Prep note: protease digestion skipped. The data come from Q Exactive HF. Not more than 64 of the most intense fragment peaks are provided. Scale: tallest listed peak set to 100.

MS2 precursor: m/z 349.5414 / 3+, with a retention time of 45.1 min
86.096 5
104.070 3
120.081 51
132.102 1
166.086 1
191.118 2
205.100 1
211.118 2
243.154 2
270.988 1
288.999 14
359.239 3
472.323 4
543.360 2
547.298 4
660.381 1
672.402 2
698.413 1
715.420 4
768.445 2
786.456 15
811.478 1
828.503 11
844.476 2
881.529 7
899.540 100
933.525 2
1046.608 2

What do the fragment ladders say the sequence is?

The precursor's neutral mass is 1045.602 Da, given m/z 349.5414 and charge 3+.

y ladder, starting at 19.018 for water plus a proton, read from the C-terminus:
y1 132.102: +113.084 = L/I
y3 359.239: +227.137 = a gap, perhaps A + R, or L/I + N, or Q + V
y4 472.323: +113.084 = L/I
y5 543.360: +71.037 = A
y6 672.402: +129.042 = E
y7 828.503: +156.101 = R
y8 899.540: +71.037 = A
Difference between MH+ and the last y ion: 147.07 = F

Partial sequence: FAREAL{227.137}L. Read L as L or I.

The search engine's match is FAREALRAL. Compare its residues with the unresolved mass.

Gap 227.137 -> RA (227.138)
Its calculated mass is 1045.603 Da, and the precursor gives 1045.602.

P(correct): 99%
Peaks accounted for: [(86.096, "imm L/I"), (120.081, "imm F"), (132.102, "y1"), (191.118, "a2"), (359.239, "y3"), (472.323, "y4"), (543.360, "y5"), (672.402, "y6"), (811.478, "y7-17"), (828.503, "y7"), (844.476, "b7"), (881.529, "y8-18"), (899.540, "y8"), (1046.608, "precursor")]